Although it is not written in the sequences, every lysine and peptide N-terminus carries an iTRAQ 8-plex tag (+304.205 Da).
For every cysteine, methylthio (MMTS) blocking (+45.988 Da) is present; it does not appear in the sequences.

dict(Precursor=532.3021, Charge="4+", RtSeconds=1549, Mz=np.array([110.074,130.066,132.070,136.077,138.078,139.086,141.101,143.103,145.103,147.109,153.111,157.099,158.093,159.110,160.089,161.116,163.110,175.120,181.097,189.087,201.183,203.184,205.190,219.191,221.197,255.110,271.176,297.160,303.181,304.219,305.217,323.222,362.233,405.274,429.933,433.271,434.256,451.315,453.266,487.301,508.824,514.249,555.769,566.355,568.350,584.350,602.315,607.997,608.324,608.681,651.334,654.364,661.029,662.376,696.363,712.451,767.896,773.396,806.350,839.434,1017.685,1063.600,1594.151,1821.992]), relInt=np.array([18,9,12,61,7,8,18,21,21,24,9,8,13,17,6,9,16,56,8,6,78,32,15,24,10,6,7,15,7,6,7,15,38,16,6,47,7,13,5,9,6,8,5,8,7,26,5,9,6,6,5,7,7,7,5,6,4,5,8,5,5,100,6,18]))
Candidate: GAYQDRDKPAQIR
Est. probability: 99%
Modifications: only the fixed ones; Chemical formula: C78[13C]14H152N28[15N]2O27; Monoisotopic mass: 2125.1854 Da; Precursor mass error: -2.8 ppm; Backbone bonds with an ion: 7 of 12; Protein: T-complex protein 1 subunit delta (CCT4, P50991); Position in protein: 22-34; Residues the ladder does not order: Y3-D5, R6-D7, A10-I12
Interpreted peaks:
* 1063.600 = parent++
* 136.077 = immonium Y
* 175.120 = y1
* 433.271 = b2
* 362.233 = b1
* 584.350 = y5
* 1821.992 = b11-NH3
* 405.274 = a2
* 158.093 = y1-NH3
* 487.301 = y4
* 271.176 = y2-NH3
* 568.350 = a3
* 508.824 = y6++
* 429.933 = y8+++
* 839.434 = b5
* 555.769 = b7++

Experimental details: Derived from Homo sapiens. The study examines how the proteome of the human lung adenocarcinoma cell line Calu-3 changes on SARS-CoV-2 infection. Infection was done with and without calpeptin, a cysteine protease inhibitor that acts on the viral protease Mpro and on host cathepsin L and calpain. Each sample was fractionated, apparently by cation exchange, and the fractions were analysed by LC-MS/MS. Sample details: strain: Calu-3; material: cells. The peptides come from proteins digested with trypsin. MS instrument: TripleTOF 5600.